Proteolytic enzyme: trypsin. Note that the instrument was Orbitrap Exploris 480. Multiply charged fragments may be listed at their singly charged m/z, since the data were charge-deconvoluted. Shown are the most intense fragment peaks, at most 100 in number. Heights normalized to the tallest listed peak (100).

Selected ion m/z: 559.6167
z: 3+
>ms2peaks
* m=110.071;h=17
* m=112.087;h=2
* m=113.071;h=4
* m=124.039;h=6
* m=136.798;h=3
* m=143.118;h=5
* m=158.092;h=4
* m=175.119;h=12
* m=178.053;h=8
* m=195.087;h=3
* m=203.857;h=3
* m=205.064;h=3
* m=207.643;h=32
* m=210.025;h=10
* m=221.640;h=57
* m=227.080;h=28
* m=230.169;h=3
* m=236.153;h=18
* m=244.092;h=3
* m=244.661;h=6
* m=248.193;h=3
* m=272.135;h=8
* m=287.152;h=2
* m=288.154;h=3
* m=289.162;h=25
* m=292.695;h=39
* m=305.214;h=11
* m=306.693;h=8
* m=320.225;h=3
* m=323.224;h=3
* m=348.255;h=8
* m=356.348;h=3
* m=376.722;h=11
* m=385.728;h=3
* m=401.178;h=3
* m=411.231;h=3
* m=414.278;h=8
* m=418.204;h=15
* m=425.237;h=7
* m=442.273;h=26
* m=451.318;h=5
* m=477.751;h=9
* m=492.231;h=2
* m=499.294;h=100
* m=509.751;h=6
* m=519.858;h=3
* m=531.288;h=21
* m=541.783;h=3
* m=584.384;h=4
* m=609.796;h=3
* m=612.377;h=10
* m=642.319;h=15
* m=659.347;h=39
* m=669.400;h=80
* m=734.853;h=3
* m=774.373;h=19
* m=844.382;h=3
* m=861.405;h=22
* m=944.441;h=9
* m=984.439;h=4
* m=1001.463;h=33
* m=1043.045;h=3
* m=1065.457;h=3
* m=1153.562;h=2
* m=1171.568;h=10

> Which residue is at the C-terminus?
Arginine (R)

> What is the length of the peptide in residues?
Its length is 12 residues.

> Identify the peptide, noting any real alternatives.
[TMTpro]-HGLGM[Oxidation]SDQIENR [0.99]

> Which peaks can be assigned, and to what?
110.071 [imm. H], 112.087 [imm. R-NH3], 158.092 [y(1)-NH3], 175.119 [y(1)], 205.064 [GM[Oxidation] internal], 221.640 [b(1)^2+], 244.092 [DQ internal], 272.135 [y(2)-NH3], 289.162 [y(2)], 305.214 [tag ion], 306.693 [b(3)^2+], 401.178 [y(3)-NH3], 414.278 [a(1)], 418.204 [y(3)], 442.273 [b(1)], 499.294 [b(2)], 509.751 [b(7)^2+], 531.288 [y(4)], 584.384 [a(3)], 612.377 [b(3)], 642.319 [y(5)-NH3], 659.347 [y(5)], 669.400 [b(4)], 774.373 [y(6)], 844.382 [y(7)-NH3], 861.405 [y(7)], 944.441 [y(8)-CH4SO], 1001.463 [y(9)-CH4SO], 1065.457 [y(9)], 1171.568 [y(11)-CH4SO]